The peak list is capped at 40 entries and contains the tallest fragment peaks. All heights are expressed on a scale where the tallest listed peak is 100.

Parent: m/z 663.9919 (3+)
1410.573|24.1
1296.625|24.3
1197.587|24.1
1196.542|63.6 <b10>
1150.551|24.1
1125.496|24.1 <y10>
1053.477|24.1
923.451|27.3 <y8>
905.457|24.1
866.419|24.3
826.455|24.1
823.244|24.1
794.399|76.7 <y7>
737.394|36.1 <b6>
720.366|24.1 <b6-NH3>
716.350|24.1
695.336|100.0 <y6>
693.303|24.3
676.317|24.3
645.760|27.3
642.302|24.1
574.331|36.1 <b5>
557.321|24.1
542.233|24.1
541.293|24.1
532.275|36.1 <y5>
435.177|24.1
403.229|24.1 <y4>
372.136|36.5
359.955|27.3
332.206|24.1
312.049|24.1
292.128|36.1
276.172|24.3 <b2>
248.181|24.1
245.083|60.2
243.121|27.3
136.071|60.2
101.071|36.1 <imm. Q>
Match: KFVQAYQSDEVYEAANK [very strong, 99%]
Elemental formula: C89H132N22O30
Precursor error: +3.0 ppm
Explained intensity: 40%
Bond coverage: 9 of 16
Taxon: Escherichia coli
Neutral mass: 1988.954 Da

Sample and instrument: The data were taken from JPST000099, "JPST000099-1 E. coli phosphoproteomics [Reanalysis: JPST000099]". Sample source (organism): Escherichia coli. Recorded for this sample: extract: phosphopeptide enrichment. Digestion: trypsin. Spectra from TripleTOF 5600.